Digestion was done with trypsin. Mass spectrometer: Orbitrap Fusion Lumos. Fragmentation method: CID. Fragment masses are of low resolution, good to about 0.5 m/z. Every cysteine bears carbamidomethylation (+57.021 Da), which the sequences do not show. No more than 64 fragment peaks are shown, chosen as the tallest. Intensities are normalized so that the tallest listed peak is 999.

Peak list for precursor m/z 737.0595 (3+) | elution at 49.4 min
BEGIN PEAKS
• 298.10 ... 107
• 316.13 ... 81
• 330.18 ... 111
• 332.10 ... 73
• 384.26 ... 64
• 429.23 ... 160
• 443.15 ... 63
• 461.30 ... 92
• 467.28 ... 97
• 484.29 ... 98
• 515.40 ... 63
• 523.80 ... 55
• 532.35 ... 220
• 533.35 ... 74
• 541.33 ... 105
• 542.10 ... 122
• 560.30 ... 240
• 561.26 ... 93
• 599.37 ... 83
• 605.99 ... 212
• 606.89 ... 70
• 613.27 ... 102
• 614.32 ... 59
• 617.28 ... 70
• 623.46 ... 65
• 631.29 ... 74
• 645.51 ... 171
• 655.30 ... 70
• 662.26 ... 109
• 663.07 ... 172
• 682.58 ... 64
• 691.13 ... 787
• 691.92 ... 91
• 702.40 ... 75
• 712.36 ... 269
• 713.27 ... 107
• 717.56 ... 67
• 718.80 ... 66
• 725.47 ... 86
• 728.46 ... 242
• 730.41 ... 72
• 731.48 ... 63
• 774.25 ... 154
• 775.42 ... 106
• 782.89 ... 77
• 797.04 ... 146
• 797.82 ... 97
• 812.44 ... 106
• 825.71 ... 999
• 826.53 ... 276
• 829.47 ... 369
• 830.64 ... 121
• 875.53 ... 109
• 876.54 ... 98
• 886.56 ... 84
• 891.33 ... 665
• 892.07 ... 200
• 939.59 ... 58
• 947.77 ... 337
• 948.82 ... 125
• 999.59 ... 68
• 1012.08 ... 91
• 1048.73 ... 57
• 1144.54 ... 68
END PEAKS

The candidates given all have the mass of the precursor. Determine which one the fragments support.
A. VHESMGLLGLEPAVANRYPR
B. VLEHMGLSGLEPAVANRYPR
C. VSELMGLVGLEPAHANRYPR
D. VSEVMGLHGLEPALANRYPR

C, which is VSELMGLVGLEPAHANRYPR. Matched b and y ions by option: 3 for A, 2 for B, 18 for C and 4 for D.

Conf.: 99%
Assigned peaks: 825.71 y15^2, 691.13 y12^2, 891.33 y16^2, 829.47 b8, 947.77 y17^2, 712.36 b7-H2O, 560.30 b5, 605.99 y10^2, 429.23 b4, 797.04 y14^2, 830.64 b8+i, 662.26 y11^2, 298.10 b3-H2O, 713.27 b7-H2O+i, 541.33 y9^2, 613.27 b12^2, 561.26 b5+i, 461.30 y12^3, 1012.08 y18^2, 886.56 b9, 599.37 b6-H2O, 316.13 b3, 702.40 a7, 730.41 b7, 617.28 b6, 999.59 b10, 717.56 b14^2